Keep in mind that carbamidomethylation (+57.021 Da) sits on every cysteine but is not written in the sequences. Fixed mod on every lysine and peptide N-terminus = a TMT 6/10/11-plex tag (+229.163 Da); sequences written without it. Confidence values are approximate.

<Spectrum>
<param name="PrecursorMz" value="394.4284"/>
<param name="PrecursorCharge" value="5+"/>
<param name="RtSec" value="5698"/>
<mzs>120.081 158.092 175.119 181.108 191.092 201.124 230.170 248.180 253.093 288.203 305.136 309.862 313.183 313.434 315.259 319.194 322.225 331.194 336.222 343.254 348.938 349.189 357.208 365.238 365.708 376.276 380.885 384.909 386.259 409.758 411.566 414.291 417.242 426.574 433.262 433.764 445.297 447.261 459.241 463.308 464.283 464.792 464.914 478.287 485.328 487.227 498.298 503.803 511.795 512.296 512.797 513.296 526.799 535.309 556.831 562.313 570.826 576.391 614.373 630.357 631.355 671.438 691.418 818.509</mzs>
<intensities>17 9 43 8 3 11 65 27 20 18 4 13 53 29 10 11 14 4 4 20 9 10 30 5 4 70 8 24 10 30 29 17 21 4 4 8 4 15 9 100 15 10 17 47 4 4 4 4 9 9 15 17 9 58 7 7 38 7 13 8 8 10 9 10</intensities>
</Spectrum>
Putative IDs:
1) RITAFHNAHDLSK	0.98
Mods: only the fixed ones
Precursor mass error: -2.6 ppm
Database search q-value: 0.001
Source protein: Cohesin subunit SA-2 (STAG2, Q8N3U4)
Protein positions: 693-705
Organism: Homo sapiens
Precursor neutral mass: 1967.106 Da
Residues whose order the peaks leave open: R1-A4
Peaks accounted for: 376.276 -> y1 +K, 463.308 -> y2 +S, 576.391 -> y3 +L, 691.418 -> y4 +D, 671.438 -> b4, 336.222 -> b4(2+), 818.509 -> b5 +F, 409.758 -> b5(2+), 478.287 -> b6(2+) +H, 319.194 -> b6(3+), 535.309 -> b7(2+) +N, 357.208 -> b7(3+), 570.826 -> b8(2+) +A, 380.885 -> b8(3+), 426.574 -> b9(3+) +H, 464.914 -> b10(3+) +D, 445.297 -> y2-H2O, 526.799 -> b7-NH3(2+), 562.313 -> b8-NH3(2+), 630.357 -> b9-H2O(2+), 201.124 -> int LS, 253.093 -> int HD, 120.081 -> immonium F, 230.170 -> cleaved tag

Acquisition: Derived from Homo sapiens. The sample: material: lung tissue; clinical group: never-smoker lung adenocarcinoma without EGFR or ALK alteration; extract: tryptic peptides, high-pH reversed-phase fraction, global proteome; fraction: 12. Digest: trypsin. Measured on Q Exactive (HCD).